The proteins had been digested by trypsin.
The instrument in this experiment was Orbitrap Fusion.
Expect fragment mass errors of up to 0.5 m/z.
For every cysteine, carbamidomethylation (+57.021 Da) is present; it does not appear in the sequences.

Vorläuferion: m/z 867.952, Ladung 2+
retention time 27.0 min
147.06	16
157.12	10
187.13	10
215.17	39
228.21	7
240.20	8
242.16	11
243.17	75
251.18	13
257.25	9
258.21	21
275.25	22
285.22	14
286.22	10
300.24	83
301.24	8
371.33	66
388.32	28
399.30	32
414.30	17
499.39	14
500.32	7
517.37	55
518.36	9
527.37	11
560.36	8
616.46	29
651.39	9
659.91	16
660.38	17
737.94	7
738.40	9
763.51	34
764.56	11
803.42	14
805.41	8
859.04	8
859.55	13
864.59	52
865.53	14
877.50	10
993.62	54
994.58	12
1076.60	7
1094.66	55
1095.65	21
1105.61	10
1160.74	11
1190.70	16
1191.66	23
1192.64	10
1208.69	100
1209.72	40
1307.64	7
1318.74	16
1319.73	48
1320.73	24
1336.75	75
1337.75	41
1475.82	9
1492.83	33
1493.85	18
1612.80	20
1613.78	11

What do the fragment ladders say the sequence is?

Neutral precursor mass: 1733.889 Da, from m/z 867.952 at charge 2+.

y series | from C-terminus | start H2O + H+ (19.018):
y1 147.06: +128.04 = K/Q
y2 275.25: +128.19 = K/Q
y3 388.32: +113.07 = L/I
y4 517.37: +129.05 = E
y5 616.46: +99.09 = V
y6 763.51: +147.05 = F
y7 864.59: +101.08 = T
y8 993.62: +129.03 = E
y9 1094.66: +101.04 = T
y10 1208.69: +114.03 = N
y11 1336.75: +128.06 = K/Q
y? 1492.83: +156.08 = perhaps R, or G + V (order unknown)
How far from the last y ion to MH+? 242.07 = perhaps E + L/I, or K/Q + N (order unknown)

We read the b series from the N-terminus, starting from a proton (1.007):
b2 243.17: +242.16 = perhaps E + L/I, or K/Q + N (order unknown)
b3 300.24: +57.07 = G
b4 399.30: +99.06 = V
b5 527.37: +128.07 = K/Q

Putting the steps together: <gap 242.16>GV(K/Q)NTETFVEL(K/Q)(K/Q). This is not a full sequence. L = Leu or Ile.

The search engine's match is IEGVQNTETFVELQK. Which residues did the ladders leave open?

IE accounts for the 242.16 gap (calc. 242.127).
Total: 1733.884 Da calculated, 1733.889 Da from the precursor.

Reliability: 99%
Ions assigned: y1 +K = 147.06 | y2 +Q = 275.25 | y3 +L = 388.32 | y4 +E = 517.37 | y5 +V = 616.46 | y6 +F = 763.51 | y7 +T = 864.59 | y8 +E = 993.62 | y9 +T = 1094.66 | y10 +N = 1208.69 | y11 +Q = 1336.75 | y13 +GV = 1492.83 | b2 +IE = 243.17 | b3 +G = 300.24 | b4 +V = 399.30 | b5 +Q = 527.37 | y2-H2O = 257.25 | y2-NH3 = 258.21 | y9-H2O = 1076.60 | y10-NH3 = 1191.66 | y11-H2O = 1318.74 | y11-H2O 2+ = 659.91 | y13-NH3 = 1475.82 | y13-H2O 2+ = 737.94 | a2 = 215.17 | a4 or y3-NH3 = 371.33 | a5 or y4-H2O = 499.39 | y10-H2O or a11 = 1190.70 | y11-NH3 or a12 = 1319.73 | precursor-H2O 2+ = 859.04 | y4 isotope = 518.36 | y6 isotope = 764.56 | y7 isotope = 865.53 | y8 isotope = 994.58 | y9 isotope = 1095.65 | y10-NH3 isotope = 1192.64 | y10 isotope = 1209.72 | y11 isotope = 1337.75 | y13 isotope = 1493.85